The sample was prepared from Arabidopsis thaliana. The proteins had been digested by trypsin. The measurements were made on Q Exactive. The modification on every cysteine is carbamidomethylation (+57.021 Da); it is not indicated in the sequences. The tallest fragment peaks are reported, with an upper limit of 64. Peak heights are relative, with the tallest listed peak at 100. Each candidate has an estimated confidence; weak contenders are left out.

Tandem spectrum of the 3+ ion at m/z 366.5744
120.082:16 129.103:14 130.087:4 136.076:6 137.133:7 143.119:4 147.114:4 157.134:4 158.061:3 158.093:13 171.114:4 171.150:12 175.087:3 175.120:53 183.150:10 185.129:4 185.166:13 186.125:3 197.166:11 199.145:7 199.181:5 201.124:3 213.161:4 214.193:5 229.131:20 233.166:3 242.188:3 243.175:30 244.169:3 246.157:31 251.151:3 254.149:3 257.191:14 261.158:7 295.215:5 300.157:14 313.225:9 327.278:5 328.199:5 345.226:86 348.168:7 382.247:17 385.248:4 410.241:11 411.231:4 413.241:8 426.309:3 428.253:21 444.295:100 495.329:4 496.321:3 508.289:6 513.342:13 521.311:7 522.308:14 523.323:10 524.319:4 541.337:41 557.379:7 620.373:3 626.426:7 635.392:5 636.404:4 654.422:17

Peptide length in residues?
A total of 10 residues.

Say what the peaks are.
175.12 y1; 246.16 y2; 345.23 y3; 444.30 y4; 557.38 y5; 242.19 b2; 313.23 b3; 428.25 b4; 541.34 b5; 654.42 b6; 158.09 y1-NH3; 229.13 y2-NH3; 328.20 y3-NH3; 295.22 b3-H2O; 410.24 b4-H2O; 523.32 b5-H2O; 214.19 a2; 513.34 a5; 626.43 a6; 143.12 VA-CO internal; 157.13 LA-CO internal; 171.11 VA internal; 171.15 VV-CO internal; 185.13 LA internal; 185.17 LV-CO internal; 199.15 VV internal; 213.16 LV internal; 300.16 LAD internal; 413.24 LADL internal

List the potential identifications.
KLADLLVVAR [99%]

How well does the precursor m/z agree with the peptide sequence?
The calculated value is m/z 366.5729, and the resulting error is +4.1 ppm.

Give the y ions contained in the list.
y1, y2, y3, y4 and y5.